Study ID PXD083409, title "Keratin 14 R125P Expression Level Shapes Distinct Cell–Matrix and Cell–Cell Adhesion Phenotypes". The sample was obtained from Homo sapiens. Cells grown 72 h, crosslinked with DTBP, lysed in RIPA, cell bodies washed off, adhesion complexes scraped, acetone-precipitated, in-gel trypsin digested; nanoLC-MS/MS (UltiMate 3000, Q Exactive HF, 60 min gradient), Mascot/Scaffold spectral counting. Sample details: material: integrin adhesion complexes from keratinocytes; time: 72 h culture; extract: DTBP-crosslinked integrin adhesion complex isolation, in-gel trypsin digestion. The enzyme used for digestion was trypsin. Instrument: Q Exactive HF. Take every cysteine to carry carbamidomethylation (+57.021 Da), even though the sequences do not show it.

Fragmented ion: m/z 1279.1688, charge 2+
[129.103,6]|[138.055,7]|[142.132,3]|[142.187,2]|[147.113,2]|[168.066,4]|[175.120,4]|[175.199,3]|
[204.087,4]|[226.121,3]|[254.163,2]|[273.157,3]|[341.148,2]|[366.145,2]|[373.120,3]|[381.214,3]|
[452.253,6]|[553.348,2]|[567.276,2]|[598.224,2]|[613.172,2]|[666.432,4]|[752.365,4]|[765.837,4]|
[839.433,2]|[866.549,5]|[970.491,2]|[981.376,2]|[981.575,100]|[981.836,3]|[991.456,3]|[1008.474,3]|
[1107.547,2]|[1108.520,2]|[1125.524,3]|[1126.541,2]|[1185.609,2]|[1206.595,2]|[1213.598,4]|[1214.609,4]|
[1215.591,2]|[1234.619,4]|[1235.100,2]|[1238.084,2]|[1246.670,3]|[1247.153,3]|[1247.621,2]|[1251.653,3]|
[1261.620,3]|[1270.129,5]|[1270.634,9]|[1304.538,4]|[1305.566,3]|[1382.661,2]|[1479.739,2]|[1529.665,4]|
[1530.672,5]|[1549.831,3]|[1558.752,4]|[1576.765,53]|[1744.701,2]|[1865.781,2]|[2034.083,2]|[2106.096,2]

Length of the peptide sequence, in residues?
A total of 24 residues.

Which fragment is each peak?
- y1 +K, 147.11
- y3 +SF, 381.21
- y4 +A, 452.25
- y5 +D, 567.28
- y7 +GQ, 752.37
- y9 +QQ, 1008.47
- y10 +V, 1107.55
- y13 +SST, 1382.66
- y15 +PP, 1576.77
- b5, 553.35
- b6 +I, 666.43
- b8 +SI, 866.55
- b9 +D, 981.58
- b20, 2106.10
- y1-H2O, 129.10
- y9-NH3, 991.46
- y15-H2O, 1558.75

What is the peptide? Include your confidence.
1) LRSPVISIDPPSSTVQQGQDASFK | 0.99

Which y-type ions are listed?
y1, y3, y4, y5, y7, y9, y10, y13 and y15.

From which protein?
Basement membrane-specific heparan sulfate proteoglycan core protein (HSPG2, P98160), residues 3019 to 3042.